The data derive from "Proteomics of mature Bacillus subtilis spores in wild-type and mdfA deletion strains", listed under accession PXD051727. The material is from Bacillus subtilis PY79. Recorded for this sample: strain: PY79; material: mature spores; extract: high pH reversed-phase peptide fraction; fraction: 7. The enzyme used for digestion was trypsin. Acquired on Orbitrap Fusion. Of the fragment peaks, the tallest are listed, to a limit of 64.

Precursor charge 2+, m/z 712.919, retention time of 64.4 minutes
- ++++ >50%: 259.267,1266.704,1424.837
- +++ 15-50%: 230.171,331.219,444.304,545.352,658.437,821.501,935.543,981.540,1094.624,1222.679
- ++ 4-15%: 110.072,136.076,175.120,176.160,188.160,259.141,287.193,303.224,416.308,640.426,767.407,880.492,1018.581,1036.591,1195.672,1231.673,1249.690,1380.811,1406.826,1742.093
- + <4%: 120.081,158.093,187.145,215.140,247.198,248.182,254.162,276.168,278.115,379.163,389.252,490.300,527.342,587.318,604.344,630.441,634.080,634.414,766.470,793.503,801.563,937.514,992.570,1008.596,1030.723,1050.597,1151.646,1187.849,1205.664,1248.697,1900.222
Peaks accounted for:
m/z 175.120: y1
m/z 276.168: y2
m/z 389.252: y3
m/z 490.300: y4
m/z 604.344: y5
m/z 767.407: y6
m/z 880.492: y7
m/z 981.540: y8
m/z 1094.624: y9
m/z 331.219: b1
m/z 444.304: b2
m/z 545.352: b3
m/z 658.437: b4
m/z 821.501: b5
m/z 935.543: b6
m/z 1036.591: b7
m/z 158.093: y1-17
m/z 259.141: y2-17
m/z 587.318: y5-17
m/z 527.342: b3-18
m/z 640.426: b4-18
m/z 1018.581: b7-18
m/z 303.224: a1
m/z 416.308: a2
m/z 630.441: a4
m/z 793.503: a5
m/z 1008.596: a7
m/z 1424.837: parent
m/z 379.163: int YNT
m/z 136.076: immonium Y
m/z 230.171: whole tag
Candidate: [+229.1629]-TITLYNTLTR
Estimated probability: 99%
Calculated mass: 1423.8238 Da | Matched intensity: 54% | Cleavages seen: 9 of 9 | Taxon: Bacillus subtilis | Order taken from the database: none